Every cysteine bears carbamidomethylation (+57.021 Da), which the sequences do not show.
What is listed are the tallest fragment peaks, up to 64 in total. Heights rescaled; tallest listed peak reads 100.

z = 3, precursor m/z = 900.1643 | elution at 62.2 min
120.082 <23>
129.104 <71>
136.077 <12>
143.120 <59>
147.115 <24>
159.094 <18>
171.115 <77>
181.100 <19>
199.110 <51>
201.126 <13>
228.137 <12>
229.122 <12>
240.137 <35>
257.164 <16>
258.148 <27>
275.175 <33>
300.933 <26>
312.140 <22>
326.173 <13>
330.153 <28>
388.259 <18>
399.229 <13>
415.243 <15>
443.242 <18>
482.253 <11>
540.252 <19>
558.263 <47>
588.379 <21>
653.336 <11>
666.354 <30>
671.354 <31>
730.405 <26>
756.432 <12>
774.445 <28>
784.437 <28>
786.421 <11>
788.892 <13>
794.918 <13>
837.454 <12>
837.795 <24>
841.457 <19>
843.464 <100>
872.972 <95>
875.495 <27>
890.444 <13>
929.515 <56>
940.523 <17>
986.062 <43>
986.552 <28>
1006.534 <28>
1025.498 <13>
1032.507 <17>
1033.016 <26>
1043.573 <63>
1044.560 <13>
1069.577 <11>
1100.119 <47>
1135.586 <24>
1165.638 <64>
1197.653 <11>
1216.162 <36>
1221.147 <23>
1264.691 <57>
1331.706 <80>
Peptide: VAPTMLDLLGVEKPVEMTGESLIQK (0.99)
Modified residues: none | Theoretical neutral mass: 2697.4333 Da | Precursor error: +14.0 ppm | Explained intensity: 77% | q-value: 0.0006 | Protein: 2,3-bisphosphoglycerate-independent phosphoglycerate mutase (gpmI, A0AAW9K1F3) | Protein positions: 485-509 | Taxon: Carnobacterium maltaromaticum | Peptide ends: one end was not made by the enzyme | Order not shown by the fragments: V1-A2, G10-V11, P14-V15, G19-E20, S21-L22
What each peak is:
843.46  y23+++
872.97  y16++
1331.71  y12
171.12  b2
129.10  y1-H2O
1165.64  y21++
1043.57  y19++
143.12  a2
1264.69  y23++
929.52  y17++
199.11  int(PT)
558.26  int(PTMLD)
1100.12  y20++
986.06  y18++
1216.16  y22++
275.18  y2
671.35  int(PTMLDL)
666.35  y12++
1006.53  y9
774.45  y7
330.15  int(PTM)
875.50  y8
258.15  y2-NH3
730.41  y13++
147.12  y1
1135.59  y10
312.14  int(PTM-H2O)
588.38  y5
181.10  int(PT-H2O)
841.46  b8
388.26  y3
257.16  y2-H2O
399.23  int(DLLG)
794.92  y14++
326.17  int(PVE)
201.13  int(SL)
756.43  y7-H2O
229.12  int(LD)
786.42  y14-NH3++
482.25  b5-H2O

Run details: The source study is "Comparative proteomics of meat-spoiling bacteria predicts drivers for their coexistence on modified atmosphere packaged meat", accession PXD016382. Experimental condition: material: bacterial cells; medium: meat simulation medium; time: exponential growth phase. Digested with trypsin. MS/MS on Q Exactive HF-X, fragmentation by HCD.